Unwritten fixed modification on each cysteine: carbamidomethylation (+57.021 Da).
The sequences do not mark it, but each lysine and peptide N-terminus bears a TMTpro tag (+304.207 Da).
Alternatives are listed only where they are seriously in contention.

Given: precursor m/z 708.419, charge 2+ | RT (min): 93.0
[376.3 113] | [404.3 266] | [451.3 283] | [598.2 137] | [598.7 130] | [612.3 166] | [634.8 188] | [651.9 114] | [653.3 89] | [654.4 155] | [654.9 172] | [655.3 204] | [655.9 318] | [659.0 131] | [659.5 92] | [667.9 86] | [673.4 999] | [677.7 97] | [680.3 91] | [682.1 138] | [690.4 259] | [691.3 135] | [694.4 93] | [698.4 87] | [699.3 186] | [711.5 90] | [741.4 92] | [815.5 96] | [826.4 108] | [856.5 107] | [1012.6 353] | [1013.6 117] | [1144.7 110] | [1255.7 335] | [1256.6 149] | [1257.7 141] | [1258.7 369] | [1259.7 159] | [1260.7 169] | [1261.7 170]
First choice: VWDALLAAPR
Estimated confidence: probable, 90%
Modified residues: only the fixed ones | Chemical formula: C60[13C]7H107N15[15N]2O16 | Calculated mass: 1414.8257 Da | Explained intensity: 20% | Bonds covered: 4 of 9 | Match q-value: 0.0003 | Protein: Uncharacterized protein (KY5_0158c, A0A291Q0Z7) | Protein's organism: Streptomyces formicae | Residues the ladder does not order: A4-A8, P9-R10
Annotation:
[376.3 113] a(1) | [404.3 266] b(1) | [451.3 283] none | [598.2 137] none | [598.7 130] none | [612.3 166] none | [634.8 188] none | [651.9 114] none | [653.3 89] none | [654.4 155] none | [654.9 172] none | [655.3 204] none | [655.9 318] none | [659.0 131] none | [659.5 92] none | [667.9 86] none | [673.4 999] none | [677.7 97] none | [680.3 91] none | [682.1 138] none | [690.4 259] none | [691.3 135] none | [694.4 93] y(7)-NH3 | [698.4 87] none | [699.3 186] p-H2O²⁺ | [711.5 90] y(7) | [741.4 92] none | [815.5 96] none | [826.4 108] y(8) | [856.5 107] none | [1012.6 353] y(9) | [1013.6 117] y(9) 13C | [1144.7 110] b(8) | [1255.7 335] none | [1256.6 149] none | [1257.7 141] none | [1258.7 369] none | [1259.7 159] none | [1260.7 169] none | [1261.7 170] none

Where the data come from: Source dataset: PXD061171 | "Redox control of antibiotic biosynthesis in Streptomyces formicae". Taxon: Streptomyces formicae. Experimental condition: material: whole-cell biomass; medium: SFM agar; time: 5 days growth. The protease used was trypsin. For these measurements the instrument was Orbitrap Eclipse and fragmentation was done by CID. Fragment tolerance: 0.5 m/z.